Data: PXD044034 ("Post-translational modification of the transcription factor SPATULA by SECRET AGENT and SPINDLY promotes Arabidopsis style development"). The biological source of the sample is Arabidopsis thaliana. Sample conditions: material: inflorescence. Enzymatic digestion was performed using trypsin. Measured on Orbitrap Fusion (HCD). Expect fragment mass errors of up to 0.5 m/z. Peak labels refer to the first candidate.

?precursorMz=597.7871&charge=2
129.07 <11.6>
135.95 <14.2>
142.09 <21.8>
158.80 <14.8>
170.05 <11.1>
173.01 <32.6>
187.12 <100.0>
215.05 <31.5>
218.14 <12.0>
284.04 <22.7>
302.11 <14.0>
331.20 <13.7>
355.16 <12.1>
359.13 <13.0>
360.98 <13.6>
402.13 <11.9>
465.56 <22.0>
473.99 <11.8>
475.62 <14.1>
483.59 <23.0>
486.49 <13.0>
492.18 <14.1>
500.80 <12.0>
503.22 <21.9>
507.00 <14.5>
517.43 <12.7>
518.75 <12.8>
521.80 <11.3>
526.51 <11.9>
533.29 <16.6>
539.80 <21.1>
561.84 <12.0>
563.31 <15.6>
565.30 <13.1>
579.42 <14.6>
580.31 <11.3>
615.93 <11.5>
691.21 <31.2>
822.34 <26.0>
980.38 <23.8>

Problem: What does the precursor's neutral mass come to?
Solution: By the relation M = (m/z − 1.00728) × 2, M is 1193.560 Da.

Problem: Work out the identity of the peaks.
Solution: y2 +AK 218.14; y3 +I 331.20; y4 +A 402.13; y7 +SSD 691.21; y8 +M 822.34; y10 +SA 980.38; b2 +DV 215.05; b3 +S 302.11; y1-H2O 129.07; b3-H2O 284.04; b4-H2O 355.16; a2 187.12

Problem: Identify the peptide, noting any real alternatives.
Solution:
  DVSAMSSDAIAK	99%

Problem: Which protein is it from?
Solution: Probable UDP-N-acetylglucosamine--peptide N-acetylglucosaminyltransferase SEC (SEC, Q9M8Y0), residues 650 to 661 (not unique: other genes encoding it, 3).